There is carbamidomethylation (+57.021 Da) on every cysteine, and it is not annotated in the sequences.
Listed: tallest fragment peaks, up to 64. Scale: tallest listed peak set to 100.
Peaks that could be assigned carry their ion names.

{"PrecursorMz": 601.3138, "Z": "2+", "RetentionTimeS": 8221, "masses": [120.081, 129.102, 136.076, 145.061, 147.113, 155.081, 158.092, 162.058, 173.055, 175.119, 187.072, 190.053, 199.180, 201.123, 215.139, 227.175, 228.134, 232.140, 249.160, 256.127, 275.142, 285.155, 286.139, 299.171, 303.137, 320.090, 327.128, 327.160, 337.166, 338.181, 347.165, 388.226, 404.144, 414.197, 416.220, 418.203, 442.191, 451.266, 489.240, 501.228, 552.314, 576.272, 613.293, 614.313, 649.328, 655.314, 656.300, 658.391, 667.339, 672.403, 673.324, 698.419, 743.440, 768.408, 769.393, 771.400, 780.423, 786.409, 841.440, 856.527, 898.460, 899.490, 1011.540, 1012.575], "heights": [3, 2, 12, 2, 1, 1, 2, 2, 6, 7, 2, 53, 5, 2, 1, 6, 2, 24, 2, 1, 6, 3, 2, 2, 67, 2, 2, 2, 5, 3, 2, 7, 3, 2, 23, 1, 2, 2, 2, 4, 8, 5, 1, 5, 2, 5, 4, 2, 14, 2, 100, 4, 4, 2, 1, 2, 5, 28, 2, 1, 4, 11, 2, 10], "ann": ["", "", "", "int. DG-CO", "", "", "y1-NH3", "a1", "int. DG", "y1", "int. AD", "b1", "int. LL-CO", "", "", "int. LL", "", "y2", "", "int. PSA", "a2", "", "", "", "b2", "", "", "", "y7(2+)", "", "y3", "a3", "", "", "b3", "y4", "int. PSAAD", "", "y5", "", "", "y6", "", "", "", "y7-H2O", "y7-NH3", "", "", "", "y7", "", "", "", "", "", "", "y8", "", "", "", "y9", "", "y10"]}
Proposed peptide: (+42.01)-M(+15.99)LLLPSAADGR
Probability: 99%
Chemical formula: C51H88N14O17S; Calculated monoisotopic mass: 1200.6173 Da; Matched intensity: 77%; Protein match: DnaJ homolog subfamily C member 2 (DNAJC2, Q99543); Protein positions: 1-11; Protein's organism: Homo sapiens; Precursor neutral mass: 1200.613 Da; Stretches of unproven order: none

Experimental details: organism=Homo sapiens. Experimental condition: run type: fraction series; strain: HEK293; material: cells; dose: 250 µg peptide; fraction: 01. The sample was digested using trypsin. Fragmentation = HCD.